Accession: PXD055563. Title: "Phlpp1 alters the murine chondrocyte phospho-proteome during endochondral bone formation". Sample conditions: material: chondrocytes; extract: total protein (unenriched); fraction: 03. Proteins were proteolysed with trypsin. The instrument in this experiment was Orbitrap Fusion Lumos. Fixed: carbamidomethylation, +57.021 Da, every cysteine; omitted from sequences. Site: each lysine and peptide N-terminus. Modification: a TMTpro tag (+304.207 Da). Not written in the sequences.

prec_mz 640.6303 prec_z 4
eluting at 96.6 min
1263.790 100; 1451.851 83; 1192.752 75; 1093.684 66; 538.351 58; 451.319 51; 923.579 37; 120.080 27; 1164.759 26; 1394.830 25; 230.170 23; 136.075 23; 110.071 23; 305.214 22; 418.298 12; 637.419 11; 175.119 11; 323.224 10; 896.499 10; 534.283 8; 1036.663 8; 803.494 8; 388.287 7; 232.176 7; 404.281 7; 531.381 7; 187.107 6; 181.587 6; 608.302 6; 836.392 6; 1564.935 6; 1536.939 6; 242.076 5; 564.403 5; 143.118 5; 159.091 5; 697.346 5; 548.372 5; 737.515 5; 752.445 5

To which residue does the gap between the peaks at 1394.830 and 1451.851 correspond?
Subtraction gives 57.021, which matches the residue mass of glycine (G) (57.021).

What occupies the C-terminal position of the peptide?
It is lysine (K).

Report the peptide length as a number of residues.
It contains 17 residues.

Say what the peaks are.
451.319  y1 +K
538.351  y2 +S
637.419  y3 +V
752.445  y4 +D
896.499  y6 +GS
737.515  b1 +K
923.579  b3 +AD
1036.663  b4 +I
1093.684  b5 +G
1192.752  b6 +V
1263.790  b7 +A
1394.830  b8 +M
1451.851  b9 +G
1564.935  b10 +I
1164.759  a6
1536.939  a10
187.107  internal-VS
305.214  tag ion

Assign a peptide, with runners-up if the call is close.
KADIGVAMGIVGSDVSK - very high